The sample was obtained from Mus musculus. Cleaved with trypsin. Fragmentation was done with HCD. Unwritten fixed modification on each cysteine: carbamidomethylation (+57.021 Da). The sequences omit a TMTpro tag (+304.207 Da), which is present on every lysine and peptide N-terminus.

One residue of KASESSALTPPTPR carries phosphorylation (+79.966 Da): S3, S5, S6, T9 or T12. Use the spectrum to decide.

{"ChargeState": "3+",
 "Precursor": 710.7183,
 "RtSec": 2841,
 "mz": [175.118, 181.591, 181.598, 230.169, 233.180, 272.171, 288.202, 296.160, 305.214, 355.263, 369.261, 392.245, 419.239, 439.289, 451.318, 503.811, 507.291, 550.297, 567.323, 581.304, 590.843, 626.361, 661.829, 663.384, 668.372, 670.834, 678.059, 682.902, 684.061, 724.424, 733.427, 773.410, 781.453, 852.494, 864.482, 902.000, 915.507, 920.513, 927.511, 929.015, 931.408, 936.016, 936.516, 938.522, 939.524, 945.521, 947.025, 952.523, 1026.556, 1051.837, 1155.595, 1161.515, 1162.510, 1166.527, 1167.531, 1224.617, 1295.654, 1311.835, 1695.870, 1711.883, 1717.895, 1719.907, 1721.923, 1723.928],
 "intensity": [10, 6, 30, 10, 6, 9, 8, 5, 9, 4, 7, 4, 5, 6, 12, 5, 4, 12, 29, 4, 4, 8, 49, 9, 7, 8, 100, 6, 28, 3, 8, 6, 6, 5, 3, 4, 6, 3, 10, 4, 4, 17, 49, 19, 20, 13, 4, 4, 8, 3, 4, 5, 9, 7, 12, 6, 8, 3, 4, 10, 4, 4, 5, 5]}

The modification lies on S3, hence KAS[+79.9663]ESSALTPPTPR. Ion(s) y10 at 1026.556 and y11 at 1155.595: match for S3, no match for S5. y9 at 939.524, y10 at 1026.556 and y11 at 1155.595 can be explained by S3 but not by S6. Fits S3, not T9: y6 at 668.372, y9 at 939.524 and y10 at 1026.556.

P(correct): 0.99
Fragment matches: 175.118 [y1], 272.171 [y2], 567.323 [y5], 668.372 [y6], 781.453 [y7], 852.494 [y8], 939.524 [y9], 1026.556 [y10], 1155.595 [y11], 369.261 [b1^2], 550.297 [y5-17], 1224.617 [y12-98], 1295.654 [y13-98], 439.289 [b3-98^2], 503.811 [b4-98^2], 590.843 [b6-98^2], 626.361 [b7-98^2], 682.902 [b8-98^2], 733.427 [b9-98^2], 773.410 [b9-18^2], 678.059 [precursor-98^3], 296.160 [int(TPP)], 305.214 [cleaved tag]